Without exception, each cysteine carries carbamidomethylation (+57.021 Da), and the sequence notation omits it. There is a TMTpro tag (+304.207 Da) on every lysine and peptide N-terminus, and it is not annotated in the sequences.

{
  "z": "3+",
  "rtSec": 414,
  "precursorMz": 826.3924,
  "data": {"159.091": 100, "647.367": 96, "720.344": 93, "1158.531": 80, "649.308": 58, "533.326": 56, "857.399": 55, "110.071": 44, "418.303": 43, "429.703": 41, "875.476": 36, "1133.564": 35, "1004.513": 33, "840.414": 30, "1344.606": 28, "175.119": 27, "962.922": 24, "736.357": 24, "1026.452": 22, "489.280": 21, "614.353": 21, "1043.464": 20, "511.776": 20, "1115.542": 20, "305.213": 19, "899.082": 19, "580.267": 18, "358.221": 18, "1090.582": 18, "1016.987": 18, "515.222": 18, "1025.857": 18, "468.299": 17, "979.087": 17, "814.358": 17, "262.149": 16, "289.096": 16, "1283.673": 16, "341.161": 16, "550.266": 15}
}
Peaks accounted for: 175.119: y1 +R | 262.149: y2 +S | 489.280: y4 +QV | 649.308: y5 +C | 720.344: y6 +A | 857.399: y7 +H | 1158.531: y10 +ATE | 1344.606: y11 +W | 418.303: b1 +L | 533.326: b2 +D | 647.367: b3 +N | 875.476: b5 +LD | 1004.513: b6 +E | 1133.564: b7 +E | 1115.542: b7-H2O | 289.096: int(CQ) | 110.071: imm(H) | 159.091: imm(W) | 305.213: whole tag
Top hit: LDNLDEEWATEHACQVSR
Posterior probability: 0.99
Other possibilities: nothing close
Formula: C98[13C]7H162N28[15N]2O37S; Matched intensity: 67%; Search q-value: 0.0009; Protein: Protein odr-4 homolog (ODR4, Q5SWX8); Residues: 64-81; Observed mass: 2476.155 Da

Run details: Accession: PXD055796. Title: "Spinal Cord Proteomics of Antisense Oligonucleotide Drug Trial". Material from Homo sapiens was analysed. Sample conditions: run type: fraction series; material: spinal cord tissue; extract: high-pH reversed-phase peptide fraction; fraction: 43. Digestion protease: trypsin. Mass spectrometer Orbitrap Astral, fragmentation HCD.